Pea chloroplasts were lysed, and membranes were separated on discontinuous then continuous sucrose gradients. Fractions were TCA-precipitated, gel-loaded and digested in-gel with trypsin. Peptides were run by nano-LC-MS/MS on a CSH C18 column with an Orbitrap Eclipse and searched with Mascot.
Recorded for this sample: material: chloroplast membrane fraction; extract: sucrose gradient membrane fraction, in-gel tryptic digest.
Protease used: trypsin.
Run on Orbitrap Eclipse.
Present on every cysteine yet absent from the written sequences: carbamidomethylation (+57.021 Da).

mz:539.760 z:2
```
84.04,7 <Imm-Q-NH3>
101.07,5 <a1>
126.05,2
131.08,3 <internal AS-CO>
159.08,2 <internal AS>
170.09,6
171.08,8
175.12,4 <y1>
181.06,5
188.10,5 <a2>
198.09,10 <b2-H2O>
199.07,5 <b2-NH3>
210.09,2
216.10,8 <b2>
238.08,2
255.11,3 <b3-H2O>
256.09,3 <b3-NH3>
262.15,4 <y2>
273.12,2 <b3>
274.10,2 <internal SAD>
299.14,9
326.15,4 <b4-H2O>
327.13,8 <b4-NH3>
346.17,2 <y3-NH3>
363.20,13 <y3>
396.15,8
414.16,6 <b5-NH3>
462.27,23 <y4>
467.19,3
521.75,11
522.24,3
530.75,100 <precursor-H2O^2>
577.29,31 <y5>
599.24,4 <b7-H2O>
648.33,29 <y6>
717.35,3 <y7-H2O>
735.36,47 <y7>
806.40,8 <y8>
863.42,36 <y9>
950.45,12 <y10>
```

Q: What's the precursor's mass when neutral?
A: From (m/z − 1.00728) × 2 we get 1077.505 Da.

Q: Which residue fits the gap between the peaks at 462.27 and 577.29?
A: They sit 115.02 apart, and that matches aspartate (D) (residue mass 115.03).

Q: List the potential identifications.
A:
#1 QSGASADVTSR	99%

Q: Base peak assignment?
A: m/z 530.75 is assigned as precursor-H2O^2, that is, the whole peptide after loss of water.

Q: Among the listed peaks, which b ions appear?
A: b2 and b3.